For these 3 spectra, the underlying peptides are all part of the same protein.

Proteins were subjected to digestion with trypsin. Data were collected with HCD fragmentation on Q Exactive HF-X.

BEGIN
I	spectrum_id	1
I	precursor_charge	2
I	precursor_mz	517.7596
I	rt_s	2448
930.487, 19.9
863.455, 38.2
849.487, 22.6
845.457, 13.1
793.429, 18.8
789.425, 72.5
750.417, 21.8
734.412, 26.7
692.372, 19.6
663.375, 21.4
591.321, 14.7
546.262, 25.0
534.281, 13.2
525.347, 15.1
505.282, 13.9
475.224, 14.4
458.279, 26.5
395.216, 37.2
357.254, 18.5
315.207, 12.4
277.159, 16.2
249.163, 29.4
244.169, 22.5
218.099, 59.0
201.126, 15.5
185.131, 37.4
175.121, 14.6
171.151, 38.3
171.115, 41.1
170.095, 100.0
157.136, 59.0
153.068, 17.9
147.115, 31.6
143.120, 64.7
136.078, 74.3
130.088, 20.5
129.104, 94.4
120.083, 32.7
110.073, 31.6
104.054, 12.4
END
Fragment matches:
* 104.054 = imm. M
* 120.083 = imm. F
* 129.104 = y1-H2O
* 130.088 = y1-NH3
* 147.115 = y1
* 218.099 = a2
* 244.169 = y2
* 315.207 = y3
* 395.216 = y7^2+
* 475.224 = internal PTFE
* 546.262 = internal PTFEA
* 591.321 = y5
* 692.372 = y6
* 789.425 = y7
Sequence: NMPTFEAPK (99%)

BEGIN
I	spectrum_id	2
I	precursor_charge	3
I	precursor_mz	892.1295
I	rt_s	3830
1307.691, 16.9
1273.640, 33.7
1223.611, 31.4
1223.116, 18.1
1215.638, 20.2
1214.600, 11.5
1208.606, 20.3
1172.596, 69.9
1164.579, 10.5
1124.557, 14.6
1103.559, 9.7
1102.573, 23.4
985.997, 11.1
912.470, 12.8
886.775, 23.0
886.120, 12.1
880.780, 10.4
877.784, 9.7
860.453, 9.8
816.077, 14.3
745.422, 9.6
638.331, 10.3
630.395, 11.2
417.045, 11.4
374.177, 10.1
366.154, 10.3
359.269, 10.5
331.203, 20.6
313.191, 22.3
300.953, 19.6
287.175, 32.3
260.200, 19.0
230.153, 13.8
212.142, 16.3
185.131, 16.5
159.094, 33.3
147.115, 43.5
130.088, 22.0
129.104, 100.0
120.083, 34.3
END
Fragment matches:
* 120.083 = imm. F
* 129.104 = y1-H2O
* 130.088 = y1-NH3
* 147.115 = y1
* 159.094 = imm. W
* 212.142 = b2-H2O
* 230.153 = b2
* 260.200 = y2
* 313.191 = b3-H2O
* 331.203 = b3
* 359.269 = y3
* 374.177 = internal PFE
* 630.395 = y5
* 745.422 = y6
* 860.453 = y7
* 886.120 = precursor-H2O^3+
* 912.470 = y14^2+
* 985.997 = y15^2+
* 1102.573 = y9
* 1172.596 = y18^2+
* 1214.600 = y19-NH3^2+
* 1215.638 = y10
* 1223.116 = y19^2+
* 1223.611 = y19^2+ M+1
* 1273.640 = b10
Sequence: KTTPFEFFQFWLNQDDRDVIK (99%)

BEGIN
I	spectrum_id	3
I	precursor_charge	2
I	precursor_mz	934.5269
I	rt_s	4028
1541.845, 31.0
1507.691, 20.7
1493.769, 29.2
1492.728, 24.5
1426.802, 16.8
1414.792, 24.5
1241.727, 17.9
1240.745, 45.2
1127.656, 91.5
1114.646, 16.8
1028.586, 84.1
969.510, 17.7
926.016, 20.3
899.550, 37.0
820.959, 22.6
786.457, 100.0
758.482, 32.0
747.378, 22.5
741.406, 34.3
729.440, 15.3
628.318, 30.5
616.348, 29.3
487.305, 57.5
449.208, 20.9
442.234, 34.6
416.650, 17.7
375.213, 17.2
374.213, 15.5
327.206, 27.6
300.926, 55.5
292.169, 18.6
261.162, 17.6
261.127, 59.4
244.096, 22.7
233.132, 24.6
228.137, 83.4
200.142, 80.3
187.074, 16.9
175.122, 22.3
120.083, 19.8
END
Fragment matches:
* 175.122 = y1
* 200.142 = a2
* 228.137 = b2
* 327.206 = b3
* 442.234 = b4
* 487.305 = y4
* 616.348 = y5
* 628.318 = b5
* 729.440 = y6
* 741.406 = b6
* 786.457 = y7
* 820.959 = y14^2+
* 899.550 = y8
* 926.016 = precursor-NH3^2+
* 969.510 = b8
* 1028.586 = y9
* 1127.656 = y10
* 1240.745 = y11
* 1541.845 = y13
Sequence: NIVDWLVELGIEPSKR (99%)

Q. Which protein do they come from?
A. Tyrosine--tRNA ligase (tyrS, A0AAW9JQI6, Carnobacterium maltaromaticum).

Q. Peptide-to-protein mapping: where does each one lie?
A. KTTPFEFFQFWLNQDDRDVIK (245-265), NMPTFEAPK (341-349), NIVDWLVELGIEPSKR (353-368).

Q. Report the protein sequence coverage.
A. Covered: 46 of 419 residues = 11%.